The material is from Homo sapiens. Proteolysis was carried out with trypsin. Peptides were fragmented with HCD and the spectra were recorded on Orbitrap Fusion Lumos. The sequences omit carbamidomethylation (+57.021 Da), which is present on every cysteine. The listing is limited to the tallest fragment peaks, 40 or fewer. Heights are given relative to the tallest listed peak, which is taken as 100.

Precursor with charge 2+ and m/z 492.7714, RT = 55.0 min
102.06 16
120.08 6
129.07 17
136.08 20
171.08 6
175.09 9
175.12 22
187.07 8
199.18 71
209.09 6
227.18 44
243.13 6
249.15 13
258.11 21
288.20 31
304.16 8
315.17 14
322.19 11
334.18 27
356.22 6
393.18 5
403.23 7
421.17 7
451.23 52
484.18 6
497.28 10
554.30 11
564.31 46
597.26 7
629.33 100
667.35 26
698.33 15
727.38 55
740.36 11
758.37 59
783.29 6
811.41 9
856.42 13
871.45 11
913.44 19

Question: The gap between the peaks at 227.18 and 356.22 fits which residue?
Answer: The gap comes to 129.04. The residue that fits is glutamine (Q) with deamidation, residue mass 129.04.

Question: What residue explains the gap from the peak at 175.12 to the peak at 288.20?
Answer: Delta = 113.08; match: leucine or isoleucine (L/I) (residue mass 113.08).

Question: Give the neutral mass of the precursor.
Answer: (m/z − 1.00728) × 2 = 983.528 Da.

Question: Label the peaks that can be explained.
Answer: 175.12 y1+ +R | 288.20 y2+ +L | 403.23 y3+ +D | 629.33 y5+ +PE | 315.17 y5++ | 758.37 y6+ +Q[Deamidated] | 871.45 y7+ +L | 227.18 b2+ +LL | 356.22 b3+ +Q[Deamidated] | 740.36 y6-H2O+ | 199.18 a2+ | 243.13 internal LQ[Deamidated] | 102.06 immonium E

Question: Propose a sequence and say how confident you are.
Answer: LLQ[Deamidated]PEDLR
Estimated confidence: 99%

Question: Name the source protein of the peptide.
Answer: Carbohydrate sulfotransferase 13 (CHST13, Q8NET6), residues 90 to 97 (other genes whose proteins hold it: 1).